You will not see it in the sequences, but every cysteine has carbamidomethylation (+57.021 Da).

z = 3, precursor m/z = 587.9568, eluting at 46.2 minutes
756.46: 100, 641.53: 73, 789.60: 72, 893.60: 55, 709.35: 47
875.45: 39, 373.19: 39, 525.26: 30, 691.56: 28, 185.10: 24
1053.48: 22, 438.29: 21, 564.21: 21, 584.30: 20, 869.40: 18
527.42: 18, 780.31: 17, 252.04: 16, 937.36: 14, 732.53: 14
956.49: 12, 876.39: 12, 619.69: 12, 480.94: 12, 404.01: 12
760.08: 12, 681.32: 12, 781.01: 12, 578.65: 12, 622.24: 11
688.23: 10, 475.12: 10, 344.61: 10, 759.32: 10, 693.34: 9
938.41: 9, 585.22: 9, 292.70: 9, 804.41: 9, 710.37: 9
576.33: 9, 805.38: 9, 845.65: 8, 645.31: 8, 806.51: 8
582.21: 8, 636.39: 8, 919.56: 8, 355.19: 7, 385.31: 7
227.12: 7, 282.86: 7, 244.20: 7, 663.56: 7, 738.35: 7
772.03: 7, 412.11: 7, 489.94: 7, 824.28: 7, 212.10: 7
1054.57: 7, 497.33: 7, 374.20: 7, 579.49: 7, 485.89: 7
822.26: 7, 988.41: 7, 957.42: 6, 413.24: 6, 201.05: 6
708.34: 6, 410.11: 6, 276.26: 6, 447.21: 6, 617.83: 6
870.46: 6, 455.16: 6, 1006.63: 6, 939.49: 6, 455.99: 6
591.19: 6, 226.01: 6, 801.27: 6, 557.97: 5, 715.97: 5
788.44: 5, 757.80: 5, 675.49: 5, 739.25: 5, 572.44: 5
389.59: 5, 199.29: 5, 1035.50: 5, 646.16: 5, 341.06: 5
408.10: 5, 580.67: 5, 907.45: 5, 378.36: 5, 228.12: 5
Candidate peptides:
1. AIGGHWSPSLDGPNPEK: 99%
Mods: none; Theoretical neutral mass: 1760.8482 Da; Mass error: +0.2 ppm; Matched intensity: 49%; Cleavages seen: 10 of 16; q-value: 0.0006; Source protein: Cell division cycle and apoptosis regulator protein 1 (Ccar1, Q8CH18); Residues: 496-512; Order not fixed by the main ion series: A1-I2, H5-W6, D11-G12, P13-N14, E16-K17
Assignments: y(2) (276.26) | y(3) (373.19) | y(5) (584.30) | y(5) 2+ (292.70) | y(7) (756.46) | y(8) (869.40) | y(9) (956.49) | y(10) (1053.48) | y(10) 2+ (527.42) | y(13) 2+ (732.53) | y(15) 2+ (789.60) | b(2) (185.10) | b(6) (622.24) | b(7) (709.35) | b(8) 2+ (404.01) | b(9) (893.60) | b(9) 2+ (447.21) | b(10) (1006.63) | y(7)-H2O (738.35) | b(9)-H2O (875.45) | b(9)-H2O 2+ (438.29) | a(7) (681.32) | y(3) isotope (374.20) | y(5) isotope (585.22) | b(7) isotope (710.37) | y(8) isotope (870.46) | b(9)-H2O isotope (876.39) | y(9) isotope (957.42) | y(10) isotope (1054.57)

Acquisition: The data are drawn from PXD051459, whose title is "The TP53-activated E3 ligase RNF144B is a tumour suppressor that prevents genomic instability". The sample under study is from Mus musculus. Sample details: material: oncogene-expressing (E1A, HRas G12V) mouse embryonic fibroblasts; genotype: control shRNA (Renilla); medium: DMEM with 10% FBS. The digesting enzyme was trypsin. The measurements used Orbitrap Eclipse as the mass spectrometer and HCD for fragmentation. Fragment m/z values are accurate only to about 0.5.